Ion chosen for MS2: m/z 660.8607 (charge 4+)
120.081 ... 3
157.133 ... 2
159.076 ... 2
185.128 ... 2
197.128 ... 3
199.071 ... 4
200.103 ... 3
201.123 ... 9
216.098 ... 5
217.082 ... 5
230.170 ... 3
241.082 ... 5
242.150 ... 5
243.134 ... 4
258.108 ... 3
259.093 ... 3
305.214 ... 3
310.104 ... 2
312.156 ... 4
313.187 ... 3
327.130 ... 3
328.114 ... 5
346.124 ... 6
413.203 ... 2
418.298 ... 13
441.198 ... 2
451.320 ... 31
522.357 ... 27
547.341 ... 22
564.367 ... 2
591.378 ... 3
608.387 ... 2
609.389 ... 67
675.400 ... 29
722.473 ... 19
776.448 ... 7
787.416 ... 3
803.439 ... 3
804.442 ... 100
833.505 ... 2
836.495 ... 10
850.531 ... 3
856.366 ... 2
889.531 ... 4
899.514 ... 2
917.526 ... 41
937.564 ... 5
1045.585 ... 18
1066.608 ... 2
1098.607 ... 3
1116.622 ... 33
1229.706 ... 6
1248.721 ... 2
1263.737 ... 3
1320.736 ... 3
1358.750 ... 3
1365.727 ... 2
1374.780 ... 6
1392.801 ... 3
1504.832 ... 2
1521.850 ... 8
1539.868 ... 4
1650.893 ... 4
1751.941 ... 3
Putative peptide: [TMTpro]-LEQEIQALESEESQISAK[TMTpro] (0.99)
Modified residues: a TMTpro tag on the N-terminus and a TMTpro tag on K18
Molecular formula: C101[13C]14H192N24[15N]4O41
Monoisotopic mass: 2639.4151 Da
Share of listed intensity explained: 86%
Observed mass: 2639.414 Da
Fragment ions:
| m/z | ion |
|---|---|
| 157.133 | internal-AL-CO |
| 159.076 | internal-SA |
| 185.128 | internal-AL |
| 199.071 | internal-ES-H2O |
| 200.103 | internal-QA |
| 201.123 | internal-IS |
| 216.098 | internal-SQ |
| 217.082 | internal-ES |
| 241.082 | internal-EE-H2O |
| 242.150 | internal-IQ |
| 243.134 | internal-EI |
| 258.108 | internal-EQ |
| 259.093 | internal-EE |
| 305.214 | whole tag |
| 313.187 | internal-IQA |
| 328.114 | internal-ESE-H2O |
| 346.124 | internal-ESE |
| 418.298 | b1 |
| 451.320 | y1 |
| 522.357 | y2 |
| 547.341 | b2 |
| 591.378 | y3-H2O |
| 609.389 | y3 |
| 675.400 | b3 |
| 722.473 | y4 |
| 776.448 | a4 |
| 787.416 | b4-NH3 |
| 804.442 | b4 |
| 833.505 | y5-NH3 |
| 850.531 | y5 |
| 889.531 | a5 |
| 899.514 | b5-H2O |
| 917.526 | b5 |
| 937.564 | y6 |
| 1045.585 | b6 |
| 1066.608 | y7 |
| 1098.607 | b7-H2O |
| 1116.622 | b7 |
| 1229.706 | b8 |
| 1358.750 | b9 |

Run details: The sample originates from Rattus norvegicus. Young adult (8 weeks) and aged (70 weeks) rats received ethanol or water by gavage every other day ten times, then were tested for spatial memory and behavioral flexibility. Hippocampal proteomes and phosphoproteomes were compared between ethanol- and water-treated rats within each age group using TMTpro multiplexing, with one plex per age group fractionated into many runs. Sample details: material: hippocampus; time: young adult (8 weeks old at start); tmt mix: ethanol gavage and water gavage rats; fraction: 14. The peptides result from digestion with trypsin. Instrument of acquisition: Q Exactive HF.